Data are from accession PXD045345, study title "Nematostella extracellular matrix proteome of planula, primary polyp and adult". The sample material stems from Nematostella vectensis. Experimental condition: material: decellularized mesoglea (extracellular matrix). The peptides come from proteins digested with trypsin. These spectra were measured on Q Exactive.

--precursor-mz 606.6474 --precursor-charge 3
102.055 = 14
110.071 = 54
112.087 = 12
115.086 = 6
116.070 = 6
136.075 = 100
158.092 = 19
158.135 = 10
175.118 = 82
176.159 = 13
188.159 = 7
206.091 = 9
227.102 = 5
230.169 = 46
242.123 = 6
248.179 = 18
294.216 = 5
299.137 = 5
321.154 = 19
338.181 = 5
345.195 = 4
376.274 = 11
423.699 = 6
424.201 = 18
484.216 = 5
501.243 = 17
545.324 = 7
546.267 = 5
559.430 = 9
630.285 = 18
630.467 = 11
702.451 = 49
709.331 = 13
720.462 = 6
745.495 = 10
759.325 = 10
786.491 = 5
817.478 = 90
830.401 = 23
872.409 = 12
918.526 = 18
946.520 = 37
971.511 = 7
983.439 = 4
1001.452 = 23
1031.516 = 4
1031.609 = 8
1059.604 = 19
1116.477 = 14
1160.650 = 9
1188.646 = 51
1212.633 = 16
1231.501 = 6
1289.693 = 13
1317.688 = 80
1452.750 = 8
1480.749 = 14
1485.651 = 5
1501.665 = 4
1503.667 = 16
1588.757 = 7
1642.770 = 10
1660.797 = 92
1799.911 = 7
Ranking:
* [TMT6plex]-K[TMT6plex]DDEIEEYYR [almost certain]
Bonds covered: 9 of 9
Taxon: Nematostella vectensis
Precursor neutral mass: 1816.920 Da
Labelled peaks: y1 at 175.118; y2 at 338.181; y3 at 501.243; y4 at 630.285; y5 at 759.325; y6 at 872.409; y7 at 1001.452; y8 at 1116.477; y9 at 1231.501; b1²⁺ at 294.216; b2 at 702.451; b3 at 817.478; b4 at 946.520; b5 at 1059.604; b6 at 1188.646; b7 at 1317.688; b8 at 1480.749; y1-NH3 at 158.092; y2-NH3 at 321.154; y3-NH3 at 484.216; y7-H2O at 983.439; a1 at 559.430; a4 at 918.526; a5 at 1031.609; a6 at 1160.650; a7 at 1289.693; a8 at 1452.750; immonium E at 102.055; immonium R-NH3 at 112.087; immonium Y at 136.075; whole tag at 230.169